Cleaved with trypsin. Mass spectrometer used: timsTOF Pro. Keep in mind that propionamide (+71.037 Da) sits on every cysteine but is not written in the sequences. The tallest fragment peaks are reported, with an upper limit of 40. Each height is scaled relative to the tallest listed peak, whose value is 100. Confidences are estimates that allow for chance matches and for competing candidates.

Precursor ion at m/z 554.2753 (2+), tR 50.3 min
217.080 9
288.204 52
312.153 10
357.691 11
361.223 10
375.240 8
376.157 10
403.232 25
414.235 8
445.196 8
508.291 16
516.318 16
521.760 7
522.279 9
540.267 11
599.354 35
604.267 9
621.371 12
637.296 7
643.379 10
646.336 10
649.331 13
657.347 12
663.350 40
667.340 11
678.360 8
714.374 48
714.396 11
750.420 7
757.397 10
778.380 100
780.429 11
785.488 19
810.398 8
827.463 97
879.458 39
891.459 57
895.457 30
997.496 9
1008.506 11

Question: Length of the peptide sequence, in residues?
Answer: Number of residues: 9.

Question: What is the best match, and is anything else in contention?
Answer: SELDM[+15.9949]LDIR
Probability: 99%
Alternative assignments: -

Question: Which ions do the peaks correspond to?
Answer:
m/z 217.080: b(2)
m/z 288.204: y(2)
m/z 312.153: b(3)-18
m/z 376.157: LDM[+15.9949] internal
m/z 403.232: y(3)
m/z 445.196: b(4)
m/z 516.318: y(4)
m/z 599.354: y(5)-64
m/z 663.350: y(5)
m/z 778.380: y(6)
m/z 827.463: y(7)-64
m/z 891.459: y(7)

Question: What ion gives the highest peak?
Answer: The m/z 778.380 peak is y(6), meaning the last 6 residues (DMLDIR), charge 1+.

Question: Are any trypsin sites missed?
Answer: Zero missed sites.